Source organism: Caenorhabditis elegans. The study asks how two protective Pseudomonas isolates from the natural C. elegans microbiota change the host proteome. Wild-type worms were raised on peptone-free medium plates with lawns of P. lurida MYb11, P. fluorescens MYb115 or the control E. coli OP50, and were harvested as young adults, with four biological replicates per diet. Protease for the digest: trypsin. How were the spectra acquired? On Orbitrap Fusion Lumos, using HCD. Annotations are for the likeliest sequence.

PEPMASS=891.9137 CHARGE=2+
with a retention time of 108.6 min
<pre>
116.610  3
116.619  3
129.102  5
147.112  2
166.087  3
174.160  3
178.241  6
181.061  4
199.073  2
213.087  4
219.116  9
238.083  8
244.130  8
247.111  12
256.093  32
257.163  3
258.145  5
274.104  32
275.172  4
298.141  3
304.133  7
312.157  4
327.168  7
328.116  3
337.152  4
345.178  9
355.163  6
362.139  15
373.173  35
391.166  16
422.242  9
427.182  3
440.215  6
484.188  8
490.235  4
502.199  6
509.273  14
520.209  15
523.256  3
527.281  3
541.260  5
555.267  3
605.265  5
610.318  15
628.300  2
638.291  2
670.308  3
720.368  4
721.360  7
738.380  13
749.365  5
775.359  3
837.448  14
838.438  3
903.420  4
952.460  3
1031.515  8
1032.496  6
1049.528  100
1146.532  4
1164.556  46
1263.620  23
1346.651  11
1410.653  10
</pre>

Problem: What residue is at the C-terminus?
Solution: That is lysine (K).

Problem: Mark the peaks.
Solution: 1049.528 y9 | 1164.556 y10 | 373.173 b4 | 274.104 b3 | 256.093 b3-H2O | 1263.620 y11 | 391.166 int(SGVM(+15.99)) | 520.209 b5 | 362.139 int(M(+15.99)VD) | 610.318 y5 | 509.273 y4 | 837.448 y7 | 738.380 y6 | 247.111 int(VM(+15.99)) | 1410.653 y12 | 345.178 a4 | 219.116 int(VM(+15.99)-CO) | 422.242 y3 | 1031.515 y9-H2O | 244.130 int(SGV) | 304.133 int(GVM(+15.99)) | 721.360 y6-NH3 | 440.215 int(PDVQ) | 355.163 b4-H2O | 1032.496 y9-NH3 | 502.199 b5-H2O | 541.260 int(PDVQT) | 258.145 y2-NH3 | 129.102 y1-H2O | 213.087 int(DP) | 312.157 int(VDP) | 275.172 y2 | 720.368 y6-H2O | 427.182 int(VDPD) | 670.308 b7-CH4SO | 328.116 int(DPD) | 775.359 y14-NH3++ | 257.163 y2-H2O | 147.112 y1 | 199.073 b2-H2O

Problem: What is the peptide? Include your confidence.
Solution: (+42.01)-SSGVM(+15.99)VDPDVQTSFQK
Confidence: confident, 99%